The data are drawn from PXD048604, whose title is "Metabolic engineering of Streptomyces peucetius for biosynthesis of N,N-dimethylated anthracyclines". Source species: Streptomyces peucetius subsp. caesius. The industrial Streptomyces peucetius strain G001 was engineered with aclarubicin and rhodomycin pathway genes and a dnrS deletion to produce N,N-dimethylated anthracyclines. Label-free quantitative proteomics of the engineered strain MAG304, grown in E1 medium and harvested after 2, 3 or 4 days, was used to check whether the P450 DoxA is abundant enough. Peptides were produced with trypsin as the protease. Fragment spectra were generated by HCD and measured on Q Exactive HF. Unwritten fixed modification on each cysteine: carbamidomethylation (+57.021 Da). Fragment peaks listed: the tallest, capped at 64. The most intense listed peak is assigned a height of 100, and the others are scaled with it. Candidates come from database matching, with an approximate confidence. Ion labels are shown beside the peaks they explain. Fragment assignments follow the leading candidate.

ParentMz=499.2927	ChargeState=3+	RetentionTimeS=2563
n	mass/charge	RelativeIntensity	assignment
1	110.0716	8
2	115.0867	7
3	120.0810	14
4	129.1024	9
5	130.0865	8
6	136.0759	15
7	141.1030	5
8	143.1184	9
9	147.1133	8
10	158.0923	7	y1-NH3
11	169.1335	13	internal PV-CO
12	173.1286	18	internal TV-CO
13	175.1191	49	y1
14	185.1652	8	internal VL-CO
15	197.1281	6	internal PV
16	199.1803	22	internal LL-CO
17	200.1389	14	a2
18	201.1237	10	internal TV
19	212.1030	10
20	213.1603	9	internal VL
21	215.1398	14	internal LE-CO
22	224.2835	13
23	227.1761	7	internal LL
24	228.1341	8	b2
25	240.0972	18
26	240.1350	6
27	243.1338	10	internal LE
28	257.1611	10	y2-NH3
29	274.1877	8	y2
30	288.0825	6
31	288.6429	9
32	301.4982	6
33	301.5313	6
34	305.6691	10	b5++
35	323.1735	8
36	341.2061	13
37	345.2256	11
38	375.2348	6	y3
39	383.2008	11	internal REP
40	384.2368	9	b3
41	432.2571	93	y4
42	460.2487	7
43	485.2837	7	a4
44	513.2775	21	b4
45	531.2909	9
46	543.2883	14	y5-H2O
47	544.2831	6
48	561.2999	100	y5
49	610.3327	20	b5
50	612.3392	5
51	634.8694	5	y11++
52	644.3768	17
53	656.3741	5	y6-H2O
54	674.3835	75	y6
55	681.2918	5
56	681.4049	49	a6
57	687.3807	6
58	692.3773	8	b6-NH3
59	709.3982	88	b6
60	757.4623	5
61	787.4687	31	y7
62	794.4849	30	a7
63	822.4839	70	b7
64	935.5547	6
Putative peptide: NLREPVLLEGTVR
P(correct): 0.99
Molecular formula: C65H114N20O20
Calculated monoisotopic mass: 1494.8518 Da
Share of listed intensity explained: 77%
Bond coverage: 11 of 12
Stretches of unproven order: N1-L2